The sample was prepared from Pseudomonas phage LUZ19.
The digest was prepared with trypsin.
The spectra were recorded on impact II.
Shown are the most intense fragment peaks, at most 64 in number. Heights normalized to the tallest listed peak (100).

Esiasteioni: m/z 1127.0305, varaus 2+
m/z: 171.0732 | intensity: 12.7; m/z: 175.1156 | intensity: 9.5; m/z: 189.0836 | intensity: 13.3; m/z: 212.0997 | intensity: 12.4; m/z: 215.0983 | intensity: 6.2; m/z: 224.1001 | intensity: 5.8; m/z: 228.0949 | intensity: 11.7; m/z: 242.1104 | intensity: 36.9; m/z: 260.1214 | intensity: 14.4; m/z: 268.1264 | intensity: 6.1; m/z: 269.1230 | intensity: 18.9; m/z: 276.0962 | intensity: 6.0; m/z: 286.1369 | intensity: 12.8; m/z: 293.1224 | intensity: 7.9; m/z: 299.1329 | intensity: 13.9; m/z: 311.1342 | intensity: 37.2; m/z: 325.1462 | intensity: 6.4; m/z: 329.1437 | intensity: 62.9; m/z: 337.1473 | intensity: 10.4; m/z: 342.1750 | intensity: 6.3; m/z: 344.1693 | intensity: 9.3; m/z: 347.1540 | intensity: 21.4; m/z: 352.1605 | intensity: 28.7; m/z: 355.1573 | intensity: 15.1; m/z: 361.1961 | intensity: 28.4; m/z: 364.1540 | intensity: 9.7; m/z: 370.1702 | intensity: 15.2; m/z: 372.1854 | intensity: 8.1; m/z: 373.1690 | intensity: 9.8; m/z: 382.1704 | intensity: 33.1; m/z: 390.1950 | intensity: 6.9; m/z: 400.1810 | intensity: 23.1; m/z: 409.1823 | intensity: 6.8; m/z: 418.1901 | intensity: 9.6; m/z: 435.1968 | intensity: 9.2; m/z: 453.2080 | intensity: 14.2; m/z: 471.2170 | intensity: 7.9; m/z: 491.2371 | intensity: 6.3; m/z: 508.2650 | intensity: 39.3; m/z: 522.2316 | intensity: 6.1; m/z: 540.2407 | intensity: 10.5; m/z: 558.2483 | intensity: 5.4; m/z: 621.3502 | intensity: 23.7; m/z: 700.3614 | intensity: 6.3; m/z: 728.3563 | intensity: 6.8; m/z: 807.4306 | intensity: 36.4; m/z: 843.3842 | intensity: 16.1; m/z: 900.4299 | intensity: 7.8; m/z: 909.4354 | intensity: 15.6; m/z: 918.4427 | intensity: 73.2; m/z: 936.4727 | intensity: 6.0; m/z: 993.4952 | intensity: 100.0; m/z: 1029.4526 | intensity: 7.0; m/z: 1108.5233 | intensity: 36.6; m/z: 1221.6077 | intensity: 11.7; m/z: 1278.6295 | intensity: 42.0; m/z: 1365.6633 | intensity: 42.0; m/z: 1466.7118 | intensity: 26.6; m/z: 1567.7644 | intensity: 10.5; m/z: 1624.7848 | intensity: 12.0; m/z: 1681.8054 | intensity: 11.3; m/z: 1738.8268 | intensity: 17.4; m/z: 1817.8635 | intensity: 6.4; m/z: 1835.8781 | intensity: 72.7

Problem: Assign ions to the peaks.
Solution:
- 175.1156: y1 +R
- 361.1961: y2 +W
- 508.2650: y3 +F
- 621.3502: y4 +L
- 807.4306: y5 +W
- 936.4727: y6 +E
- 993.4952: y7 +G
- 1108.5233: y8 +D
- 1221.6077: y9 +L
- 1278.6295: y10 +G
- 1365.6633: y11 +S
- 1466.7118: y12 +T
- 1567.7644: y13 +T
- 1624.7848: y14 +G
- 1681.8054: y15 +G
- 1738.8268: y16 +G
- 1835.8781: y17 +P
- 918.4427: y17²⁺
- 189.0836: b2 +TS
- 260.1214: b3 +A
- 347.1540: b4 +S
- 418.1901: b5 +A
- 344.1693: y2-NH3
- 491.2371: y3-NH3
- 1817.8635: y17-H2O
- 909.4354: y17-H2O²⁺
- 171.0732: b2-H2O
- 242.1104: b3-H2O
- 329.1437: b4-H2O
- 400.1810: b5-H2O
- 269.1230: internal-PGGG
- 370.1702: internal-PGGGT
- 471.2170: internal-PGGGTT

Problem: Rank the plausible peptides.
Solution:
1) TSASAPGGGTTSGLDGEWLFWR 99%

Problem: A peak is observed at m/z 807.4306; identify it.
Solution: m/z: 807.4306 | Ion: y5 | Description: the last 5 residues (WLFWR), charge 1+

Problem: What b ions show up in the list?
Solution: b2, b3, b4 and b5.